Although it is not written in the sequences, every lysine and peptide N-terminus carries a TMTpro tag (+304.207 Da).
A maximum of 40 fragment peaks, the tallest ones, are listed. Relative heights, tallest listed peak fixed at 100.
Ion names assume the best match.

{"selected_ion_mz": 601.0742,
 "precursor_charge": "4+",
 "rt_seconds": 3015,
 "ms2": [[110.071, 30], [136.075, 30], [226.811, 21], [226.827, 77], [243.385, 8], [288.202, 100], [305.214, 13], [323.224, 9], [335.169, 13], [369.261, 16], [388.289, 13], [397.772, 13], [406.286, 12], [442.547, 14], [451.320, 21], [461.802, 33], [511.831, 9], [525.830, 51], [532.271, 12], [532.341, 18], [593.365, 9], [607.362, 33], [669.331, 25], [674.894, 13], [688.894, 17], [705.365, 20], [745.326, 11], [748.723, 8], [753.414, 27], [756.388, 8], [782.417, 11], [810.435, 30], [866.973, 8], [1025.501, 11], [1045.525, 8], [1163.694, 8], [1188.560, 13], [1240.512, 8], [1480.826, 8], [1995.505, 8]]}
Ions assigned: 110.071 -> H immonium; 136.075 -> Y immonium; 288.202 -> y2; 305.214 -> intact tag; 335.169 -> y5²⁺; 369.261 -> b1²⁺; 397.772 -> b2²⁺; 461.802 -> b3²⁺; 525.830 -> b4²⁺; 532.271 -> y4; 607.362 -> b5²⁺; 669.331 -> y5; 688.894 -> b6²⁺; 705.365 -> b12³⁺; 753.414 -> b7²⁺; 782.417 -> y6; 810.435 -> b8²⁺; 866.973 -> b9²⁺; 1025.501 -> y8; 1188.560 -> y9
Interpretation: KGQQYYENLHEDIR
Assignment confidence: secure, 99%
Lower-ranked matches: none found
PTMs: only the fixed ones
Monoisotopic mass: 2400.2683 Da
Explained intensity: 64%
Protein: Small ribosomal subunit protein uS3 (rpsC, Q6MJ20)
Taxon: Bdellovibrio bacteriovorus
Precursor neutral mass: 2400.268 Da

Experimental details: The protein sample was treated with trypsin for digestion. The instrument used was Orbitrap Fusion Lumos.